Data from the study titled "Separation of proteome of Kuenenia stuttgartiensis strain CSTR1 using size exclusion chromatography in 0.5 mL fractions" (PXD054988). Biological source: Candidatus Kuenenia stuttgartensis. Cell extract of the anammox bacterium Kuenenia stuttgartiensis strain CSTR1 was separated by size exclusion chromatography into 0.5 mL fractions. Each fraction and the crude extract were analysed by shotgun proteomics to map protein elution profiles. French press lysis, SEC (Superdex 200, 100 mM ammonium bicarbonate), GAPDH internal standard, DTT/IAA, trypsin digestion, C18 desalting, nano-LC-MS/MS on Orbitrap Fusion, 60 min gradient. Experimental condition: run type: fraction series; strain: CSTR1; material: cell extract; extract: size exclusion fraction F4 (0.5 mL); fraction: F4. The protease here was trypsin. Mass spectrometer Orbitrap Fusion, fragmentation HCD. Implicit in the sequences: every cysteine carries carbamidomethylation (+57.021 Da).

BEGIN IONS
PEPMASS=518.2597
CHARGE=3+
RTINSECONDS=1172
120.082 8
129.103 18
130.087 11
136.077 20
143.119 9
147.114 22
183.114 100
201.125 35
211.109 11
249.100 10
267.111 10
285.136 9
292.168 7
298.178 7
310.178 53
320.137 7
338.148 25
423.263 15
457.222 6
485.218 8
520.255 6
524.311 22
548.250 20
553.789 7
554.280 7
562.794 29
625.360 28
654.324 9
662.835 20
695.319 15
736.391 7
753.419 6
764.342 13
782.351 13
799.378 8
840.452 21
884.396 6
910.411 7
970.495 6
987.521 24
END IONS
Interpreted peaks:
| m/z | ion |
|---|---|
| 120.082 | immonium F |
| 129.103 | y1-H2O |
| 130.087 | y1-NH3 |
| 136.077 | immonium Y |
| 147.114 | y1 |
| 201.125 | a2 |
| 211.109 | b2-H2O |
| 249.100 | EH-H2O internal |
| 267.111 | EH internal |
| 285.136 | HF internal |
| 292.168 | y2-H2O |
| 310.178 | y2 |
| 320.137 | AEH-H2O internal |
| 338.148 | AEH internal |
| 423.263 | y3 |
| 485.218 | AEHF internal |
| 524.311 | y4 |
| 548.250 | b5-H2O |
| 553.789 | y9-H2O²⁺ |
| 554.280 | y9-NH3²⁺ |
| 562.794 | y9²⁺ |
| 625.360 | y5 |
| 654.324 | y11-NH3²⁺ |
| 662.835 | y11²⁺ |
| 695.319 | b6-H2O |
| 736.391 | y6-NH3 |
| 753.419 | y6 |
| 782.351 | b7-H2O |
| 840.452 | y7 |
| 910.411 | b8-H2O |
| 970.495 | y8-NH3 |
| 987.521 | y8 |
Possible peptides:
1. EVAEHFSQTTIYK (99%)
Formula: C70H105N17O23 | Mass error: +0.2 ppm | Matched intensity: 76% | Cleavages seen: 10 of 12 | Organism: Kuenenia stuttgartiensis | Measured neutral mass: 1551.757 Da